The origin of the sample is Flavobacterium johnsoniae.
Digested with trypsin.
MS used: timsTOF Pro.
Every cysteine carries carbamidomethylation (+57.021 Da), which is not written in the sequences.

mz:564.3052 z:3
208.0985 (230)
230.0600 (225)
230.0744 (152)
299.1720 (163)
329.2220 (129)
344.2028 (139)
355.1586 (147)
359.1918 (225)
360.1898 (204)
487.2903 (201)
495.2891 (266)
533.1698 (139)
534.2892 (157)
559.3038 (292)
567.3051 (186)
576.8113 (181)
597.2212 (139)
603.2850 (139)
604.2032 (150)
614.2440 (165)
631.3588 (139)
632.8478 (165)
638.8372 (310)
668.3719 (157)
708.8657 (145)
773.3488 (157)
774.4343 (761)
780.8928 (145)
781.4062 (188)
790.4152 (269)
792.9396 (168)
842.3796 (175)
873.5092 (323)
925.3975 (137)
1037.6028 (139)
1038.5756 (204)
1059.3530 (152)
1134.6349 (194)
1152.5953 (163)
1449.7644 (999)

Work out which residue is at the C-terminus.
Lysine, written K.

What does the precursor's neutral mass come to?
It comes to 1689.894 Da, via (m/z − 1.00728) × 3.

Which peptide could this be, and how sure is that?
IQNAIDYVSSLKPDK [0.99]

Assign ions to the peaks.
359.1918 (y3), 487.2903 (y4), 344.2028 (y6²⁺), 774.4343 (y7), 873.5092 (y8), 632.8478 (y11²⁺), 668.3719 (y12²⁺), 1449.7644 (y13), 567.3051 (y10-H2O²⁺), 780.8928 (y14-NH3²⁺), 299.1720 (int NAI), 329.2220 (int SLK)

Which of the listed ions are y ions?
y3, y4, y6, y7, y8, y11, y12 and y13.